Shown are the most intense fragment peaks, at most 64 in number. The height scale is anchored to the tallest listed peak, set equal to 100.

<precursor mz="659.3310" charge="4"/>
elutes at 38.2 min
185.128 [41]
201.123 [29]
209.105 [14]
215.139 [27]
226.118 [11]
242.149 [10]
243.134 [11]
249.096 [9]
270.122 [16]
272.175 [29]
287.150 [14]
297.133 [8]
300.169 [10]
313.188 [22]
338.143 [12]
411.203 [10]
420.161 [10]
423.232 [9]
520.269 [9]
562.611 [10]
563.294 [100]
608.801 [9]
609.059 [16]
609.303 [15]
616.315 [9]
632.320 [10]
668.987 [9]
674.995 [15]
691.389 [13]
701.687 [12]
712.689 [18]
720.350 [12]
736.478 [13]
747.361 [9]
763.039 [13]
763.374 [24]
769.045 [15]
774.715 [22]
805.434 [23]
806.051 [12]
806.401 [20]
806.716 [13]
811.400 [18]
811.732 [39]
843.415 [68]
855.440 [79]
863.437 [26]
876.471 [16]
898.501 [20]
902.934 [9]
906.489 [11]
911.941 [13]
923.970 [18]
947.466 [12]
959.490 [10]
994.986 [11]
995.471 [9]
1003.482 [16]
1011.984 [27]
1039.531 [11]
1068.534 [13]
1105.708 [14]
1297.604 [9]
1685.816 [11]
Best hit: ALQWIEAHPYKEEYANKPQRY
Conf.: 0.99
Theoretical neutral mass: 2633.3027 Da
Intensity explained: 51%
Peak annotations:
m/z 185.13: b2+
m/z 209.11: int(AH)
m/z 215.14: int(IE-CO)
m/z 226.12: int(PQ)
m/z 242.15: int(LQ)
m/z 243.13: int(IE)
m/z 272.18: int(WI-CO)
m/z 300.17: int(WI)
m/z 313.19: b3+
m/z 338.14: int(EAH)
m/z 520.27: y8++
m/z 562.61: y13+++
m/z 563.29: y4+
m/z 675.00: y16+++
m/z 691.39: y5+
m/z 712.69: y17+++
m/z 774.72: y18+++
m/z 805.43: y6+
m/z 843.42: y13++
m/z 876.47: y7+
m/z 902.93: y14-H2O++
m/z 911.94: y14++
m/z 947.47: y15++
m/z 1003.48: y16-NH3++
m/z 1011.98: y16++
m/z 1039.53: y8+
m/z 1068.53: y17++
m/z 1297.60: y10+
m/z 1685.82: y13+

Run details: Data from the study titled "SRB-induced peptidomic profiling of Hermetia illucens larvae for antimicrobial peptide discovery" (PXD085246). Sample from Hermetia illucens. Whole larvae collected 24 h after injection were ground in liquid nitrogen and lysed in 8 M urea with protease inhibitor, sonicated and centrifuged; peptides were collected by ultrafiltration and analysed by EASY-nLC 1200 nanoLC-MS/MS on a Q Exactive HF-X. The sample: material: whole larvae; time: fifth-instar larvae, 24 h after challenge; treatment: untreated control; extract: 8 M urea lysate, ultrafiltration filtrate (peptides). Protease: none. The peptide ions were fragmented by HCD; the mass spectrometer was Q Exactive HF-X.